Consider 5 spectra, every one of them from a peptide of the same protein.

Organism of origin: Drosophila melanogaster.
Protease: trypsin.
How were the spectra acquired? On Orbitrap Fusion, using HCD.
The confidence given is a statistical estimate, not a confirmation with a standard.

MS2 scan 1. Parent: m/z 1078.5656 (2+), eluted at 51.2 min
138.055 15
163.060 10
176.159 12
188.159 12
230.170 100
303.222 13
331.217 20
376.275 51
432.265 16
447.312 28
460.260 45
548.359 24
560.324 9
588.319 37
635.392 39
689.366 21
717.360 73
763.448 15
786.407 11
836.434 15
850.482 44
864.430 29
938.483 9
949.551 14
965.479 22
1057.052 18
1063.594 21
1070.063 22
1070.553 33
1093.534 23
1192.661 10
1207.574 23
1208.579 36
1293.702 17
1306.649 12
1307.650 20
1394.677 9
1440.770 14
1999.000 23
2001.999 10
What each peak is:
ion	m/z
y1	376.275
y2	447.312
y3	548.359
y4	635.392
y5	763.448
y6	850.482
y7	949.551
y8	1063.594
b1	331.217
b2	460.260
b3	588.319
b4	717.360
b5	864.430
b6	965.479
b7	1093.534
b8	1207.574
b9	1306.649
a1	303.222
a2	432.265
a3	560.324
a4	689.366
a5	836.434
cleaved tag	230.170
Peptide: [TMT6plex]-TEQEFTQNVSQSTAK[TMT6plex] (prob. 99%)

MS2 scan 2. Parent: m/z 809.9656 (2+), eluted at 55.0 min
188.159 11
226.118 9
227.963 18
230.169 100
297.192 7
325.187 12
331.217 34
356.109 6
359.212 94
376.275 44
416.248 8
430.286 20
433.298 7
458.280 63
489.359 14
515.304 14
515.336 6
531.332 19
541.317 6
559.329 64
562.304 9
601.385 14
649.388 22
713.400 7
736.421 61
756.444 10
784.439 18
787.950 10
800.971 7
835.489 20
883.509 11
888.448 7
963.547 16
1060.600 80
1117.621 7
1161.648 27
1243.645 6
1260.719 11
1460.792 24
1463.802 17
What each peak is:
ion	m/z
y1	376.275
y2	489.359
y3	649.388
y4	736.421
y5	835.489
y7	963.547
y8	1060.600
y9	1161.648
y10	1260.719
b1	359.212
b2	458.280
b3	559.329
b5	713.400
b6	784.439
b7	883.509
b10	1243.645
b3-H2O	541.317
a1	331.217
a2	430.286
a3	531.332
a6	756.444
PGA internal	226.118
PGAV internal	325.187
cleaved tag	230.169
Peptide: [TMT6plex]-EVTPGAVSC[Carbamidomethyl]IK[TMT6plex] (prob. 99%)

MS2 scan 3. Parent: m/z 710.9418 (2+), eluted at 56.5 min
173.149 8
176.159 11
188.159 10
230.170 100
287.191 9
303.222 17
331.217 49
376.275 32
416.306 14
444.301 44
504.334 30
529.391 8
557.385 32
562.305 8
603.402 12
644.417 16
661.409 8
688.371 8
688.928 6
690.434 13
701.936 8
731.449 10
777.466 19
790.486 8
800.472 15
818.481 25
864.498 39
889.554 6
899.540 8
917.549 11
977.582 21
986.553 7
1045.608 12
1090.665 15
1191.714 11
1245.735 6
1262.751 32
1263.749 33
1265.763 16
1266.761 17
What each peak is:
ion	m/z
y1	376.275
y2	504.334
y3	603.402
y4	690.434
y5	777.466
y6	864.498
y7	977.582
y8	1090.665
b1	331.217
b2	444.301
b3	557.385
b4	644.417
b5	731.449
b6	818.481
b7	917.549
b8	1045.608
b6-H2O	800.472
b7-H2O	899.540
a1	303.222
a2	416.306
a3	529.391
a6	790.486
a7	889.554
parent-H2O^2	701.936
cleaved tag	230.170
Peptide: [TMT6plex]-TLLSSSVQK[TMT6plex] (prob. 99%)

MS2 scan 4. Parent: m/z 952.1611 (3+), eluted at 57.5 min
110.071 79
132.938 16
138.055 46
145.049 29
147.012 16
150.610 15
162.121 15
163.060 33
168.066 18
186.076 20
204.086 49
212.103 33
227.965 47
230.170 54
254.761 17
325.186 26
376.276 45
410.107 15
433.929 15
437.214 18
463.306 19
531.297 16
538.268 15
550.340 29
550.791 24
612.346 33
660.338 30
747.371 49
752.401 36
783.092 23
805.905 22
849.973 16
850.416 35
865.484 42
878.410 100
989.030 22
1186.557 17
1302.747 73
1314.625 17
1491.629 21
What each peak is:
ion	m/z
y1	376.276
y2	463.306
y3	550.340
y5	752.401
y6	865.484
y10	1302.747
y16^2	989.030
b3	531.297
b4	660.338
b5	747.371
b6	878.410
b9	1186.557
b10	1314.625
a6	850.416
PN internal	212.103
PNL internal	325.186
PPNQ internal	437.214
imm H	110.071
cleaved tag	230.170
Peptide: [TMT6plex]-ATEESMPPNQTHPNLLISDSSK[TMT6plex] (prob. 99%)

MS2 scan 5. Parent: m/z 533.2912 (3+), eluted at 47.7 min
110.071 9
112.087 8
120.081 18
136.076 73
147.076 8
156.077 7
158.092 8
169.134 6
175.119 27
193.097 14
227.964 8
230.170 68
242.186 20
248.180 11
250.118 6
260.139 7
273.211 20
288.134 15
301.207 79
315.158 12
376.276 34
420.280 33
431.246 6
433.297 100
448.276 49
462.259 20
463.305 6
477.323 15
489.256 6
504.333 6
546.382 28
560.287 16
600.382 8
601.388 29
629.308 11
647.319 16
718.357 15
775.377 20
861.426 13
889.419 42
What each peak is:
ion	m/z
y1	376.276
y2	433.297
y3	546.382
b2	431.246
b3	560.287
b4	647.319
b5	718.357
b6	775.377
b7	889.419
b4-H2O	629.308
a7	861.426
imm Y	136.076
cleaved tag	230.170
Peptide: [TMT6plex]-SNESAGNYIGK[TMT6plex] (prob. 99%)

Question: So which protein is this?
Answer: Eukaryotic translation initiation factor 4G1, isoform B (eIF4G1, A8DZ29).